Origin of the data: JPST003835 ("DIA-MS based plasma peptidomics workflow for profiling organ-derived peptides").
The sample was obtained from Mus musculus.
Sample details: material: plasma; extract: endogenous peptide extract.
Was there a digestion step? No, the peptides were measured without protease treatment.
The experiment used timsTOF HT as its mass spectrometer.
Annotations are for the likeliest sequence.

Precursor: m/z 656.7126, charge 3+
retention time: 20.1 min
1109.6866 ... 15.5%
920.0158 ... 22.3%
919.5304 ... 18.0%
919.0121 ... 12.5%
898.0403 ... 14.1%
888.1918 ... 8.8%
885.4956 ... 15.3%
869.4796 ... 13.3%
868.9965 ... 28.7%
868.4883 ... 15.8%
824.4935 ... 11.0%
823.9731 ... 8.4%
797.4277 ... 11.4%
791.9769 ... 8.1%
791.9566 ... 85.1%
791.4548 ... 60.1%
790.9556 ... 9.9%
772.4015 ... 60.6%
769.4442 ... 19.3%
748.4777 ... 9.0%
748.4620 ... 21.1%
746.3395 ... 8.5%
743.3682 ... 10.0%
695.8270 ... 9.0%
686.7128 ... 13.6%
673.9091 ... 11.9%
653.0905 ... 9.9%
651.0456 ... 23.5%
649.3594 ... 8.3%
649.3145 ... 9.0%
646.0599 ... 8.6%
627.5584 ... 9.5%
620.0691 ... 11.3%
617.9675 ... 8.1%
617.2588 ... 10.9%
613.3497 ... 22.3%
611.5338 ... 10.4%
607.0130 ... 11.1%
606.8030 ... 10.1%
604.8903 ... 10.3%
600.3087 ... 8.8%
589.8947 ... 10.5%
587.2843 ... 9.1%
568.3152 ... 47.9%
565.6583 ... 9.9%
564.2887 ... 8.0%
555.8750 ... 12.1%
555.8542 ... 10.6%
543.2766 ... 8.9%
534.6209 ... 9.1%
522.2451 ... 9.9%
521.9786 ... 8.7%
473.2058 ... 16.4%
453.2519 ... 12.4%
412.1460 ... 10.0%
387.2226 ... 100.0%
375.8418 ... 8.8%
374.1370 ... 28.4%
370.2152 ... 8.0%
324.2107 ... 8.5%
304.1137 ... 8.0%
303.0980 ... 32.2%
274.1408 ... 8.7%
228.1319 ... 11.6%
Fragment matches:
- 303.0980: b2
- 374.1370: b3
- 387.2226: y4
- 473.2058: b4
- 748.4620: y14++
- 791.4548: b14++
- 791.9566: b14++ isotope
- 868.4883: b16++
- 868.9965: b16++ isotope
- 898.0403: y17++
- 919.0121: b17++
Possible sequences:
1. [+42.0106]-MEAVPEKKKKVATVPGTL [90%]
PTMs: acetylation on the N-terminus
Chemical formula: C88H154N22O26S
Intensity explained: 38%
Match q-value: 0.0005
Protein: Large ribosomal subunit protein uL30 (Rpl7, P14148)
Residues: 1-18
Observed mass: 1967.116 Da